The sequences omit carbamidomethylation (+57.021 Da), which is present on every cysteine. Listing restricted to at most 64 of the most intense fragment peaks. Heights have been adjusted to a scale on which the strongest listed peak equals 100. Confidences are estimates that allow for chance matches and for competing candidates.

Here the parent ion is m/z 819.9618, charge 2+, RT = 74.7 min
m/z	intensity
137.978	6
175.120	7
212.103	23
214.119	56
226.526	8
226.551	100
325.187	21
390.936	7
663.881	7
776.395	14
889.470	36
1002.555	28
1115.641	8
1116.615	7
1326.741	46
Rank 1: VNVPNIILTNSGELR
Certainty: almost certain
Molecular formula: C71H123N21O23
Monoisotopic mass: 1637.9101 Da
Matched intensity: 66%
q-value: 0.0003
Source protein: Uncharacterized protein (FOMPIDRAFT_1036777, S8E6Z8)
Residues: 417-431
Peak annotations: y1 (175.120), int(PN) (212.103), b2 (214.119), int(PNI) (325.187), y12^2+ (663.881), y7 (776.395), y8 (889.470), y9 (1002.555), y10 (1115.641), y12 (1326.741)

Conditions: Source organism: Fomitopsis pinicola. The digest was prepared with trypsin. Instrument | Orbitrap Exploris 480.